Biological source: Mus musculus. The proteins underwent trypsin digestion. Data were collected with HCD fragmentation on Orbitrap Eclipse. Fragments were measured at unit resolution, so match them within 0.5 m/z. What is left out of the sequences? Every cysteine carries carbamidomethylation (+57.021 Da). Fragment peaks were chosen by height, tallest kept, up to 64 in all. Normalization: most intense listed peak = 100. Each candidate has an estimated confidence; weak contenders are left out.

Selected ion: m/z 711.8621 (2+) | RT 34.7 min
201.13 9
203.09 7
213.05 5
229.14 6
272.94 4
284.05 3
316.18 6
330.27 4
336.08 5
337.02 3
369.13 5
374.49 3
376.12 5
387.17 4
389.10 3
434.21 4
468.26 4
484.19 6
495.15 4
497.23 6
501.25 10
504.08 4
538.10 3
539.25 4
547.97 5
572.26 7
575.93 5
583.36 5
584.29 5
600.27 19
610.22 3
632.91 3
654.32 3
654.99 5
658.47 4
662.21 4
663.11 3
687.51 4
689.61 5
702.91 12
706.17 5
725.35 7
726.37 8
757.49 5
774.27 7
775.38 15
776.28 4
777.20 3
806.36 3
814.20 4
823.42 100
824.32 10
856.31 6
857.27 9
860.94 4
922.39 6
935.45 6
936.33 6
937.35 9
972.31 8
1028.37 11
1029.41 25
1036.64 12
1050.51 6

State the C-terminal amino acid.
That is arginine (R).

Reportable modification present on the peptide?
No, none.

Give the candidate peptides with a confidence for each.
PMSANVPAASPAPGR
Reliability: very strong
Alternatives: none found

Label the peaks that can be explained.
497.23  y5
584.29  y6
726.37  y8
823.42  y9
1036.64  y11
229.14  b2
316.18  b3
387.17  b4
501.25  b5
600.27  b6
806.36  y9-NH3
369.13  b4-H2O
484.19  b5-NH3
583.36  b6-NH3
201.13  a2
572.26  a6
702.91  prec-H2O 2+
824.32  y9 M+1

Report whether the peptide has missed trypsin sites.
No.